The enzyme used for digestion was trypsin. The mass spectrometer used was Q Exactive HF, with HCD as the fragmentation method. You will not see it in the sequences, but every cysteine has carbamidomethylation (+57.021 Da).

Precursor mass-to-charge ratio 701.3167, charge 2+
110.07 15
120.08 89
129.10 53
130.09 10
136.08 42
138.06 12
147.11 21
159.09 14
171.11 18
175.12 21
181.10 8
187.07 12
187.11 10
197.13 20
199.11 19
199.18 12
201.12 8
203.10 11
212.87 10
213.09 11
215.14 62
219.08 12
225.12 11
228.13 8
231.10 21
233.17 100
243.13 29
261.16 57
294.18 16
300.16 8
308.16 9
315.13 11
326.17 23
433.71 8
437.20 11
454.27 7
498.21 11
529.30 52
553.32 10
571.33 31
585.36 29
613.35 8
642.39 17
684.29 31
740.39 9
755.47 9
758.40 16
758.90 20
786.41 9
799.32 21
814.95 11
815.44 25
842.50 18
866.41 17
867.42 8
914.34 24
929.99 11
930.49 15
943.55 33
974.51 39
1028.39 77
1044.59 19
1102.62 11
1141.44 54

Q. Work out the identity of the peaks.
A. 175.12 y1, 498.21 y3, 684.29 y4, 799.32 y5, 914.34 y6, 1028.39 y7, 261.16 b2, 233.17 a2, 120.08 Imm-F, 136.08 Imm-Y, 159.09 Imm-W

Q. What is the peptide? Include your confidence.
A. FLINDDWYCR
P(correct): 99%

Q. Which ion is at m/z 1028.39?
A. That's y7 at m/z 1028.39, in other words the last 7 residues (NDDWYCR), charge 1+.

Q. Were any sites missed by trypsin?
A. No missed cleavages.

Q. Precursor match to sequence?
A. +0.4 ppm, based on a calculated m/z of 701.3164.

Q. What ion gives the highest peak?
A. Ion a2 is the peak at m/z 233.17: the first 2 residues (FL), charge 1+, minus CO.